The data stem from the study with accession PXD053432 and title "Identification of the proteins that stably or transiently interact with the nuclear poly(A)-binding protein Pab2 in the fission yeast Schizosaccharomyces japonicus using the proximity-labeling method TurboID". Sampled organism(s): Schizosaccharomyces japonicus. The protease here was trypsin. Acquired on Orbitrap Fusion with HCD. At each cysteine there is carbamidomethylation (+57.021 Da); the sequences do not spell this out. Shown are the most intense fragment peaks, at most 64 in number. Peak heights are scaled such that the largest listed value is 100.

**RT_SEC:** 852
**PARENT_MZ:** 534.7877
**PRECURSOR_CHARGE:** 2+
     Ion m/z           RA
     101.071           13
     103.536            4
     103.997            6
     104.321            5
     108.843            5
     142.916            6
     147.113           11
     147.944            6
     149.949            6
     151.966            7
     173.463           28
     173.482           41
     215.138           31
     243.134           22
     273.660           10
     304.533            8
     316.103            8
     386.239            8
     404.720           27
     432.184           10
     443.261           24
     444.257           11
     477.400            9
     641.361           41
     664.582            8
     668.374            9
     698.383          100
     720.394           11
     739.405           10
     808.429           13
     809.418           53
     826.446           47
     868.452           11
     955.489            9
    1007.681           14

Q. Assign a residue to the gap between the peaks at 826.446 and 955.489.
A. The step is 129.043; glutamate (E) has residue mass 129.043 and matches it.

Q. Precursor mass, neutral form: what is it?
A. Taking the proton mass 1.00728 off the m/z and then multiplying by 2 gives 1067.561 Da.

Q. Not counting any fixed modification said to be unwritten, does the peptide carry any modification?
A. Negative.

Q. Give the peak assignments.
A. 147.113 y1+ +K | 386.239 y4+ +PAA | 443.261 y5+ +G | 641.361 y7+ +PT | 698.383 y8+ +G | 826.446 y9+ +Q | 955.489 y10+ +E | 243.134 b2+ +LE | 808.429 y9-H2O+ | 809.418 y9-NH3+ | 404.720 y9-H2O++ | 215.138 a2+ | 101.071 immonium Q

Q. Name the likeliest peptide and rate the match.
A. {"LEQGPTGPAAK": "very strong, 99%"}

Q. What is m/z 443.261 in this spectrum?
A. The ion at m/z 443.261 is y5+, corresponding to the last 5 residues (GPAAK), charge 1+.